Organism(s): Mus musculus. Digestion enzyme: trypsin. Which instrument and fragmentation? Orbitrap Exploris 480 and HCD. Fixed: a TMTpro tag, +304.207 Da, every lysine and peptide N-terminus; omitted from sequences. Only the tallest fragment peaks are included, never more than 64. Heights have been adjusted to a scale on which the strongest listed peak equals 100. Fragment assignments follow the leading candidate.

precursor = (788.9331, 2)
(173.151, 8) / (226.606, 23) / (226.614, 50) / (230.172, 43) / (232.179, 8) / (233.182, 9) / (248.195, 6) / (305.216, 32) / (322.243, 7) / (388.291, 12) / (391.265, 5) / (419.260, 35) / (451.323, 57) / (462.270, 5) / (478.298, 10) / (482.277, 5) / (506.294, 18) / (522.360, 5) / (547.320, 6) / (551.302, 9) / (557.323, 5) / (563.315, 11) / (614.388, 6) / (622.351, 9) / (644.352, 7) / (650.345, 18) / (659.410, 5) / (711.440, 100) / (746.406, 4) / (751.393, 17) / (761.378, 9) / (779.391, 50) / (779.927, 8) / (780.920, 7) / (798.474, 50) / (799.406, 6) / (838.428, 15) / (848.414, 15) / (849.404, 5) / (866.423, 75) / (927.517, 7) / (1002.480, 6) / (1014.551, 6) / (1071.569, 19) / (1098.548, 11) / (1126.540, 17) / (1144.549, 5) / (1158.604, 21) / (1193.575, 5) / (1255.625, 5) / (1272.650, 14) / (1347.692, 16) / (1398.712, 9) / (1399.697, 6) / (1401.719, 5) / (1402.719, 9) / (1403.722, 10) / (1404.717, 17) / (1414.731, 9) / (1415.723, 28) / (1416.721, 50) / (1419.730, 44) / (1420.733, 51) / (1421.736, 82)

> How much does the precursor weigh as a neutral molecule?
Neutral mass: 1575.852 Da; formula: (m/z − 1.00728) × 2.

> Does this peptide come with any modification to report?
None.

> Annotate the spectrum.
y1: 451.323
y2: 614.388
y3: 711.440
y4: 798.474
y5: 927.517
y6: 1014.551
y7: 1071.569
y8: 1158.604
b1: 419.260
b2: 506.294
b3: 563.315
b4: 650.345
b5: 779.391
b6: 866.423
b8: 1126.540
b5-H2O: 761.378
b6-H2O: 848.414
b6-NH3: 849.404
a1: 391.265
a2: 478.298
a4: 622.351
a5: 751.393
a6: 838.428
a8: 1098.548
precursor-H2O++: 779.927
intact tag: 305.216

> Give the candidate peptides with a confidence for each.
{"NSGSESPYK": "99%"}